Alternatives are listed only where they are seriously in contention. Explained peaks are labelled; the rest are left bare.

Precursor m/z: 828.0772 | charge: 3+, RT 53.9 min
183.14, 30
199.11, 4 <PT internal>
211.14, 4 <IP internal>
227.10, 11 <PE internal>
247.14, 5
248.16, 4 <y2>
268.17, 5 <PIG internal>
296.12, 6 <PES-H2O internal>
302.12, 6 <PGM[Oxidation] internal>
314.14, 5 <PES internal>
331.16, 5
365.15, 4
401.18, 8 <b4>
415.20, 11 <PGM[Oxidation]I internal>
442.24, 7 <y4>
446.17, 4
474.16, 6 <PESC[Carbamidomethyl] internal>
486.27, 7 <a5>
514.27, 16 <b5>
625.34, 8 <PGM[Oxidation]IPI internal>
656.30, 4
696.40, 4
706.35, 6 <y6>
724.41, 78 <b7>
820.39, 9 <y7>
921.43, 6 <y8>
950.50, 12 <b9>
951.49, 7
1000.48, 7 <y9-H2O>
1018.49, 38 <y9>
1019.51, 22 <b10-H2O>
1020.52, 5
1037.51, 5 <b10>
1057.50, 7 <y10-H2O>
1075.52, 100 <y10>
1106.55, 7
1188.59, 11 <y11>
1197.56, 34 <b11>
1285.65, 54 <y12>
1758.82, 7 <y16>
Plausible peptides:
1. VPGM[Oxidation]IPIPESC[Carbamidomethyl]PIGPTNTYGHTK (prob. 98%)
Modifications: oxidation on M4 and carbamidomethylation on C11
Calculated mass: 2481.2032 Da
Precursor error: +2.6 ppm
Bonds covered: 14 of 22
From protein: UDP-glucose 4-epimerase (SMACR_01166, A0A8S8ZHJ5)
Organism: Sordaria macrospora
Measured neutral mass: 2481.210 Da

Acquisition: Source species: Sordaria macrospora. The sample: strain: R19027 (wild type); genotype: wild type; genome: PRJNA391581; material: mycelium; time: 7 days; medium: BMM liquid medium; method: trypsin digestion, pH 8. Proteins were subjected to digestion with trypsin.